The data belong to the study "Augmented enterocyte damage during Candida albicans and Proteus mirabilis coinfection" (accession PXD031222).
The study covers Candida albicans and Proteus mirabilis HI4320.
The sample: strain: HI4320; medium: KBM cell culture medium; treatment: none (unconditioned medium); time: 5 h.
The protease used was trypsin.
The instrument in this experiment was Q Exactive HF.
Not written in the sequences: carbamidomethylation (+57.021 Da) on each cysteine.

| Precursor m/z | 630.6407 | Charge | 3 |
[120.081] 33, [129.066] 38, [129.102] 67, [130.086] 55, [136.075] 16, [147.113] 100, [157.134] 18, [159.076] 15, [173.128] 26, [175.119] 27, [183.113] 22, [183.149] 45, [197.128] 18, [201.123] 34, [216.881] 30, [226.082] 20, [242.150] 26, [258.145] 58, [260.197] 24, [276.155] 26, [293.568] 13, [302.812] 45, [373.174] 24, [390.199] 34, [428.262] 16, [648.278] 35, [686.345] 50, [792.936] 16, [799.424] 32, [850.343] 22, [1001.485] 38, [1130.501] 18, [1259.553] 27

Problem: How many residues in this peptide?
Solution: Number of residues: 17.

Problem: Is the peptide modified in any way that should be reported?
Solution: No, nothing to report.

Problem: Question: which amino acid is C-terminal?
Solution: Lysine, i.e. K.

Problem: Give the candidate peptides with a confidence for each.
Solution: GALSALREELSDEENEK
Confidence: confident

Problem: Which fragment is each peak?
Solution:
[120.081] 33 [none], [129.066] 38 [b2+], [129.102] 67 [y1-H2O+], [130.086] 55 [y1-NH3+], [136.075] 16 [none], [147.113] 100 [y1+], [157.134] 18 [none], [159.076] 15 [int SA], [173.128] 26 [int LS-CO], [175.119] 27 [none], [183.113] 22 [int LS-H2O], [183.149] 45 [none], [197.128] 18 [none], [201.123] 34 [int LS], [216.881] 30 [none], [226.082] 20 [none], [242.150] 26 [b3+], [258.145] 58 [y2-H2O+], [260.197] 24 [none], [276.155] 26 [y2+], [293.568] 13 [none], [302.812] 45 [none], [373.174] 24 [y3-NH3+], [390.199] 34 [y3+], [428.262] 16 [int SALR], [648.278] 35 [y5+], [686.345] 50 [b13++], [792.936] 16 [none], [799.424] 32 [none], [850.343] 22 [y7+], [1001.485] 38 [none], [1130.501] 18 [none], [1259.553] 27 [none]

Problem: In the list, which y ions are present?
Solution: y1, y2, y3, y5 and y7.

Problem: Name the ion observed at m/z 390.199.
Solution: m/z 390.199 is y3+: the last 3 residues (NEK), charge 1+.

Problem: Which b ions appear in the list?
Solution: b2, b3 and b13.

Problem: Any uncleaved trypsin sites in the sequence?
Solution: Yes, 1: after R7.